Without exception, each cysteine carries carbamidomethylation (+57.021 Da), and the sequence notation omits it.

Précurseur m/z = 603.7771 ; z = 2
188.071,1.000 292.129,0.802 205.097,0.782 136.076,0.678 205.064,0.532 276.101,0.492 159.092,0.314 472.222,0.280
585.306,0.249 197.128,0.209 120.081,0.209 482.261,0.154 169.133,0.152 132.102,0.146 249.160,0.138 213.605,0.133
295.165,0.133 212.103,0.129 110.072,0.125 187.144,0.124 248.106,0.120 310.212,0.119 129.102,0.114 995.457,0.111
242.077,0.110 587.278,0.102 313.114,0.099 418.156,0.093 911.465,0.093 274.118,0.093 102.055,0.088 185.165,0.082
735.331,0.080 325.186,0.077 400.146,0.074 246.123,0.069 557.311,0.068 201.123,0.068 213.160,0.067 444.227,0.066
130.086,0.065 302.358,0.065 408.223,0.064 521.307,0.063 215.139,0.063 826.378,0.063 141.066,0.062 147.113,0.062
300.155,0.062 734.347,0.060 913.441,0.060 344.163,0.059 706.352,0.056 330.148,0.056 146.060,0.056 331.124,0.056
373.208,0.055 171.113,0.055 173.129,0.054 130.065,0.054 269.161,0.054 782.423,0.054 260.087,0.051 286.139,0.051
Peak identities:
| m/z | ion |
|---|---|
| 141.066 | b2-CH4SO |
| 159.092 | Imm-W |
| 205.064 | b2 |
| 205.097 | y1 |
| 212.103 | b3-CH4SO |
| 242.077 | int GDS-H2O |
| 248.106 | a3 |
| 260.087 | int GDS |
| 274.118 | y2-H2O |
| 276.101 | b3 |
| 286.139 | int IGD |
| 292.129 | y2 |
| 310.212 | int PVI |
| 325.186 | int GAPV |
| 331.124 | int GDSA |
| 408.223 | b5-CH4SO |
| 444.227 | a5 |
| 472.222 | b5 |
| 482.261 | int PVIGD |
| 521.307 | b6-CH4SO |
| 557.311 | a6 |
| 585.306 | b6 |
| 735.331 | y7 |
| 826.378 | b9-H2O |
| 913.441 | y9-H2O |
Putative peptide: M(+15.99)GAPVIGDSASW [99%]
Precursor error: +0.8 ppm | Intensity explained: 49% | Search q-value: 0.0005 | Neutral mass: 1205.540 Da | Cleavage: one end was not made by the enzyme | Residues whose order the peaks leave open: M1-G2, P4-V5, G7-A10

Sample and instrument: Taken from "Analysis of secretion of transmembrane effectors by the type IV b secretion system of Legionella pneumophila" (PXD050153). Sample from Legionella pneumophila. Proteins were cut into peptides with trypsin. MS instrument: Q Exactive | fragmentation: HCD.